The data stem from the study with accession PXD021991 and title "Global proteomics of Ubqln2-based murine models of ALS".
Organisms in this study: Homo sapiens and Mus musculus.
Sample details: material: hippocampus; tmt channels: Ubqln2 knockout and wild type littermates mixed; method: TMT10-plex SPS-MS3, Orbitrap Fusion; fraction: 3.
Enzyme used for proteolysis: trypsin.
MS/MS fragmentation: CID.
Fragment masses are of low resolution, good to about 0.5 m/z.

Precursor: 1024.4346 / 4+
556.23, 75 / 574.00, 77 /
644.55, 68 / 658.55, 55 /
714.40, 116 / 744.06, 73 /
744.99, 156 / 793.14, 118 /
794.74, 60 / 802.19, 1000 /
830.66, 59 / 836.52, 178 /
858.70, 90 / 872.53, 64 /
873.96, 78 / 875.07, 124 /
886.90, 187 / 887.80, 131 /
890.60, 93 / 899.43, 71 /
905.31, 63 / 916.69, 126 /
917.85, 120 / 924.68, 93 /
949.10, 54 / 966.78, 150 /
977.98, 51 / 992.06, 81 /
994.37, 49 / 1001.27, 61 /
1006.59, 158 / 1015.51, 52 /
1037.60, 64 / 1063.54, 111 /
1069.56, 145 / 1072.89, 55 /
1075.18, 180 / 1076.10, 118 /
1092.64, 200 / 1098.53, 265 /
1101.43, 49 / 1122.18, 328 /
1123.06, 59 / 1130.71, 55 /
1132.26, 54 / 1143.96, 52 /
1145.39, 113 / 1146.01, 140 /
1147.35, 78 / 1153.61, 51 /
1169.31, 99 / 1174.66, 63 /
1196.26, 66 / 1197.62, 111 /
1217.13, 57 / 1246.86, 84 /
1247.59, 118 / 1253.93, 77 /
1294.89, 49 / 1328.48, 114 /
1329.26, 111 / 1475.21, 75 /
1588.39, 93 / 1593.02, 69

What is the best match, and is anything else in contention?
[Acetyl]-AEDSESAASQQSLELDDQDTC[Carbamidomethyl]GIDGDNEEETEHAK[TMT6plex], secure

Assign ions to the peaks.
y_9++ 658.55
y_12++ 802.19
y_13++ 858.70
y_14++ 886.90
y_17++ 1075.18
y_20++ 1253.93
y_20+++ 836.52
y_24++ 1475.21
y_27+++ 1098.53
y_28+++ 1122.18
y_30+++ 1174.66
b_5-H2O 556.23
b_7-H2O 714.40
b_13-H2O 1328.48
y_32+++ or b_23++ 1246.86

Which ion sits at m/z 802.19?
You are looking at y_12++ at m/z 802.19, which corresponds to the last 12 residues (DGDNEEETEHAK), charge 2+.